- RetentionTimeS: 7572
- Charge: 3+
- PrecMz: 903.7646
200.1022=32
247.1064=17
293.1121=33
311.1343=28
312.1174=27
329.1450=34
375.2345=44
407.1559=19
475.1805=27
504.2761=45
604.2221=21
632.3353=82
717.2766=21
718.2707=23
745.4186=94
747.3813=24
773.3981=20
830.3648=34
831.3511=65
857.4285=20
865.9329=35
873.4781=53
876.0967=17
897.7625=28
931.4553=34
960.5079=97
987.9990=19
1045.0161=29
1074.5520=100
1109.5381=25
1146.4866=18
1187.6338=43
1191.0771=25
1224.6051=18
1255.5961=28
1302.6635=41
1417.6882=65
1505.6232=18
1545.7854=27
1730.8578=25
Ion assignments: b2 200.10, internal-EY 293.11, b3-H2O 311.13, b3-NH3 312.12, b3 329.15, y3 375.23, internal-YEN 407.16, b4-NH3 475.18, y4 504.28, b5-NH3 604.22, y5 632.34, b6-H2O 717.28, b6-NH3 718.27, y6 745.42, y13^2 773.40, b7-H2O 830.36, b7-NH3 831.35, y15-NH3^2 857.43, y15^2 865.93, y7 873.48, precursor-H2O^3 897.76, y16^2 931.46, y8 960.51, y17^2 988.00, y18^2 1045.02, y9 1074.55, y19^2 1109.54, b10-H2O 1146.49, y10 1187.63, y20^2 1191.08, y21^2 1255.60, y11 1302.66, y12 1417.69, b13-NH3 1505.62, y13 1545.79, y15 1730.86
ID: QAEYENLMGQKDDLNSQLQESLR [99%]
Modifications: none; Monoisotopic mass: 2708.2712 Da; Mass error: +0.3 ppm; Cleavages seen: 18 of 22; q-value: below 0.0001; Precursor neutral mass: 2708.272 Da; Order not shown by the fragments: Q1-A2, G9-Q10, S21-R23

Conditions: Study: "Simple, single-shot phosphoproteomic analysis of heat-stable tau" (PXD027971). Organisms in this study: Macaca mulatta and Rattus norvegicus. Conditions of this sample: material: dorsolateral prefrontal cortex; time: 25.3 years of age; age group: aged; extract: heat-stable fraction, total lysate (unenriched). The protein sample was treated with trypsin for digestion. Measured on Q Exactive.